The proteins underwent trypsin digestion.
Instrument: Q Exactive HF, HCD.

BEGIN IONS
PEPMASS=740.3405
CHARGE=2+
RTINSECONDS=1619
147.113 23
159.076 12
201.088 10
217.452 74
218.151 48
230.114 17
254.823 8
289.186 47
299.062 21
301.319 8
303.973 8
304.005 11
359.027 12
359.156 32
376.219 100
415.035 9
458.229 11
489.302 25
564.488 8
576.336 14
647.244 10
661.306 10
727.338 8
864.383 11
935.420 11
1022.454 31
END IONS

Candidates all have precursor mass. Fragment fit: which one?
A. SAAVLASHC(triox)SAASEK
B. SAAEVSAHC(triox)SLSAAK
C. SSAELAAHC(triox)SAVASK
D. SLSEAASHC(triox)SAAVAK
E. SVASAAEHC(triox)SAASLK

Candidate B, SAAEVSAHC(triox)SLSAAK. A count of matched b and y ions gives 4 for A, 15 for B, 1 for C, 2 for D and 5 for E.

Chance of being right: 90%
Peak annotations: 147.113 (y1), 159.076 (b2), 201.088 (int. AE), 218.151 (y2), 230.114 (b3), 289.186 (y3), 359.156 (b4), 376.219 (y4), 458.229 (b5), 489.302 (y5), 576.336 (y6), 661.306 (y13^2), 727.338 (y7), 864.383 (y8), 935.420 (y9), 1022.454 (y10)